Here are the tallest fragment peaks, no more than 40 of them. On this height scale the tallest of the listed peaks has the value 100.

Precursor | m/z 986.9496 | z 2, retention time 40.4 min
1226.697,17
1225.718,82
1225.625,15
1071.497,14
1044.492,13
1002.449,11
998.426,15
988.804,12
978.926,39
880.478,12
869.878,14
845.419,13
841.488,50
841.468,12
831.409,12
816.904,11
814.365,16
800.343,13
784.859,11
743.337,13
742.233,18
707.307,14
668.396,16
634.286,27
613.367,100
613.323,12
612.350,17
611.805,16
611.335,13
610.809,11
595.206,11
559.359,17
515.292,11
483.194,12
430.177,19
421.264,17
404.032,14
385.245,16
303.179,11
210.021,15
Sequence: EWNAELGEAEPISDEQR (highly likely, 90%)
Modified residues: none
Elemental formula: C83H125N23O33
Monoisotopic mass: 1971.8810 Da
Error: +1.8 ppm
Explained intensity: 14%
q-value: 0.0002
Protein's organism: Candidatus Lokiarchaeum
Order not fixed by the main ion series: E1-N3, A4-L6, A9-I12, S13-E15, Q16-R17
Fragment assignments:
- 303.179: y2+
- 634.286: y5+
- 1044.492: y9+
- 430.177: b3+
- 743.337: b6+
- 800.343: b7+
- 483.194: b4-H2O+

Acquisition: Species sampled: Candidatus Lokiarchaeum ossiferum. The sample: material: formaldehyde-crosslinked cell lysate; treatment: anti-Lokiactin antibody pull-down; extract: immunoprecipitation, on-bead digest. Digest: trypsin. The mass spectrometer used for acquisition was timsTOF HT.